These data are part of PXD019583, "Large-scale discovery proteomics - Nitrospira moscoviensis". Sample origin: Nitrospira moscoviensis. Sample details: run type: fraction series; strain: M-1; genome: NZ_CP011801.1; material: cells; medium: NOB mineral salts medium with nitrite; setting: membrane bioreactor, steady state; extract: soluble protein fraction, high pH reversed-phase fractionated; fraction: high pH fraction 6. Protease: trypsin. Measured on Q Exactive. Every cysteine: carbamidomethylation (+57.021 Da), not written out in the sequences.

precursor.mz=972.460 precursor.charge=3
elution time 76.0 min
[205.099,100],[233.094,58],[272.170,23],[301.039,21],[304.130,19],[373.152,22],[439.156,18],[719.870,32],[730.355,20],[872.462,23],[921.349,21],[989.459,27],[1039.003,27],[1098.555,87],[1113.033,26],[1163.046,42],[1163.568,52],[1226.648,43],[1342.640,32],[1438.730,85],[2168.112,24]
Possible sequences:
- TMASTVTFVTGHEDPDKPETALEWPR | 90%
Mods: none
Calculated monoisotopic mass: 2914.3807 Da
Share of listed intensity explained: 76%
Cleavages seen: 10 of 25
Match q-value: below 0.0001
Neutral mass: 2914.358 Da
Residues the ladder does not order: T1-M2, S4-V6, T7-F8, T10-D14, P15-D16, P18-E19, T20-W24, P25-R26
Labelled peaks:
mz,ion
205.10,a(2)+
233.09,b(2)+
272.17,y(2)+
304.13,b(3)+
373.15,b(4)-H2O+
439.16,int. GHED
719.87,y(12)++
872.46,y(7)+
989.46,y(17)++
1039.00,y(18)++
1098.56,y(9)+
1163.05,y(20)++
1226.65,y(10)+
1438.73,y(12)+